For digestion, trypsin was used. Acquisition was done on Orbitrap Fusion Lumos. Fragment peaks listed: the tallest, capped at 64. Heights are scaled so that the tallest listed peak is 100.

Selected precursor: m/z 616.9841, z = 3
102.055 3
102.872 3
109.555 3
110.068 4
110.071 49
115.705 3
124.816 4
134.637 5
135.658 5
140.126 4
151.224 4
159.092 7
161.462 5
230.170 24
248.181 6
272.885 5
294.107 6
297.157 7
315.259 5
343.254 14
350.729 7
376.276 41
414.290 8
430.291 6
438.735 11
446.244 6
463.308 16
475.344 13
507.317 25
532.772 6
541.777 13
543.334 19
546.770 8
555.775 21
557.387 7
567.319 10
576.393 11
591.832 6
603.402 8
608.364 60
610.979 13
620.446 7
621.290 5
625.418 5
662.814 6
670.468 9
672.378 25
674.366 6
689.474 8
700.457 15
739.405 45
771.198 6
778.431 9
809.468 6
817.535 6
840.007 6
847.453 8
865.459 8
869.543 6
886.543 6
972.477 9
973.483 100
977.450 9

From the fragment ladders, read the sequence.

Given a precursor m/z of 616.9841 and a charge of 3+, the neutral mass equals 1847.930 Da.

Reading from the C-terminal end, the y series starts at water plus a proton (19.018):
y1 376.276: +357.258 = K(+229.16)
y2 507.317: +131.041 = M
y3 608.364: +101.047 = T
y4 739.405: +131.041 = M
Subtract the last y ion from the whole peptide (MH+): 1109.53 = unidentified residues

b ions in order from the N-terminus, measured from a proton (1.007):
b1 343.254: +342.247 = L/I with the terminal +229.16
b2 414.290: +71.036 = A
b3 543.334: +129.044 = E
b4 672.378: +129.044 = E
b6 973.483: +301.105 = maybe D + W; order not shown

Given the precursor mass, the b ion at 973.483 and the y ion at 739.405 break bonds that are 137.06 apart: H

So far the sequence reads [+229.1629]-LAEE[301.105 Da]HMTMK[+229.1629], with masses in place of the unread parts. L stands for leucine or isoleucine, which have the same mass.

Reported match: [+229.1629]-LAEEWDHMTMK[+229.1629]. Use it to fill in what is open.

WD weighs 301.106, for the gap of 301.105.
Calculated mass 1847.932 Da; observed 1847.930 Da.

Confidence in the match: 99%
Fragment assignments:
mz,ion
102.055,E immonium
110.071,H immonium
159.092,W immonium
230.170,tag ion
315.259,a1
343.254,b1
376.276,y1
414.290,b2
438.735,y5++
507.317,y2
543.334,b3
546.770,b7-H2O++
555.775,b7++
608.364,y3
610.979,p-H2O+++
621.290,b8++
662.814,b9-H2O++
672.378,b4
739.405,y4
973.483,b6